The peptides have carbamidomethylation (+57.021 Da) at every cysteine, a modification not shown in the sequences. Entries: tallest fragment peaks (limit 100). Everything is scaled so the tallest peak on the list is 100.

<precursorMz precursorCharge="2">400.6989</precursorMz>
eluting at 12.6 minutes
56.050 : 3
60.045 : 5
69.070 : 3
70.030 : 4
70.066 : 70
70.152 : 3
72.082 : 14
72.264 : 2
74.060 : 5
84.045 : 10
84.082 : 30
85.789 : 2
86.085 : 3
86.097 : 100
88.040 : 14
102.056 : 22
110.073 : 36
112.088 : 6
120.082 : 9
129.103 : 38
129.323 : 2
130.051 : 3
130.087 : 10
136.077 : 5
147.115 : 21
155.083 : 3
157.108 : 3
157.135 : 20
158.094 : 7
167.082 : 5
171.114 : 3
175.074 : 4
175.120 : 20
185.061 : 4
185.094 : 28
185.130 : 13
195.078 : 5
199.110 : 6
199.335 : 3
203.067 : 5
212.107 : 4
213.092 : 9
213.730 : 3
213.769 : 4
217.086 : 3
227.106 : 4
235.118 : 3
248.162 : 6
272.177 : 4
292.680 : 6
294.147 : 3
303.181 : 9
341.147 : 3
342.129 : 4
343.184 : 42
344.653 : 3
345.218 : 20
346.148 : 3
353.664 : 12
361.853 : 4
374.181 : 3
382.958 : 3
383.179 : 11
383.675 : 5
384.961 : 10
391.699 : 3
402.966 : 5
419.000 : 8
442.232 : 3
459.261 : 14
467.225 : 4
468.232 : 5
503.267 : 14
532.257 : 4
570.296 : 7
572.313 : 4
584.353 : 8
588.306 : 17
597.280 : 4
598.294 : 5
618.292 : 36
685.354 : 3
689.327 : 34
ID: DPENPTK
Confidence: confident
Mods: none
Formula: C33H53N9O14
Calculated monoisotopic mass: 799.3712 Da
Error: +15.0 ppm
Share of listed intensity explained: 42%
Bonds covered: 6 of 6
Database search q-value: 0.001
Taxon: Homo sapiens
Observed mass: 799.383 Da
Termini: one end was not made by the enzyme
Assignments: y1 (147.115) | y2 (248.162) | y3 (345.218) | y4 (459.261) | y5 (588.306) | y6 (685.354) | y6(2+) (343.184) | b2 (213.092) | b3 (342.129) | y1-H2O (129.103) | y1-NH3 (130.087) | y4-NH3 (442.232) | y5-H2O (570.296) | b2-H2O (195.078) | a1 (88.040) | a2 (185.094) | int. PEN (341.147) | imm(P) (70.066) | imm(T) (74.060) | imm(E-H2O) (84.045) | imm(K-NH3) (84.082) | imm(E) (102.056)

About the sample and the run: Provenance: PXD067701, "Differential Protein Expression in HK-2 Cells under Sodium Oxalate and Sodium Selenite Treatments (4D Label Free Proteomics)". Taxon: Homo sapiens. Recorded for this sample: strain: HK-2; material: cells. The protein sample was treated with trypsin for digestion. Mass spectrometer: Q Exactive. Fragmentation method: HCD.